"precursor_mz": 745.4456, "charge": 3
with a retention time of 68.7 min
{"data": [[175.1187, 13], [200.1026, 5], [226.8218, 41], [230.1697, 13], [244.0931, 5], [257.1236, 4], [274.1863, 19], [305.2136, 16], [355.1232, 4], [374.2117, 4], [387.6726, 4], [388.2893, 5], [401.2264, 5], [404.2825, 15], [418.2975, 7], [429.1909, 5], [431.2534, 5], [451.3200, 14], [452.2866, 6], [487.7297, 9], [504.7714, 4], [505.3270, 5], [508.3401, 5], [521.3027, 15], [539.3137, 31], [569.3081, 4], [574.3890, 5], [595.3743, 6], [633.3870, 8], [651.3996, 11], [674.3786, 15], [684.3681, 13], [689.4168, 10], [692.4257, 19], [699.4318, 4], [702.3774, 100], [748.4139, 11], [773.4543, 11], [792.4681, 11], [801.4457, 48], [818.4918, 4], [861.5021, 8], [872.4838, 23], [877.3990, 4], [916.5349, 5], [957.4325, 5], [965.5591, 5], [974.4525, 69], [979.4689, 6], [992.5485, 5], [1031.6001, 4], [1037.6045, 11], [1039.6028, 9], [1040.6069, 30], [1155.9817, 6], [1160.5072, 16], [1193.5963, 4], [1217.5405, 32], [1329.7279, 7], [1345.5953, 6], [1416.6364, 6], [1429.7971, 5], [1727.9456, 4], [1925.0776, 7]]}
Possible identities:
  [TMTpro]-VVADLYK[TMTpro]ADAEK[TMTpro] (high)
Elemental formula: C83[13C]21H171N17[15N]6O29; Calculated mass: 2233.3140 Da; Mass error: +0.4 ppm; Explained intensity: 15%; Cleavages seen: 7 of 11; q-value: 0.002
Fragment assignments: 451.3200: y1, 651.3996: y3, 773.4543: y8(2+), 404.2825: b1, 574.3890: b3, 689.4168: b4, 965.5591: b6, 699.4318: b7(2+), 792.4681: b9(2+), 633.3870: y3-H2O, 748.4139: y4-H2O, 305.2136: cleaved tag

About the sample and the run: Protease: trypsin. Tandem mass spectra were obtained on Orbitrap Fusion Lumos.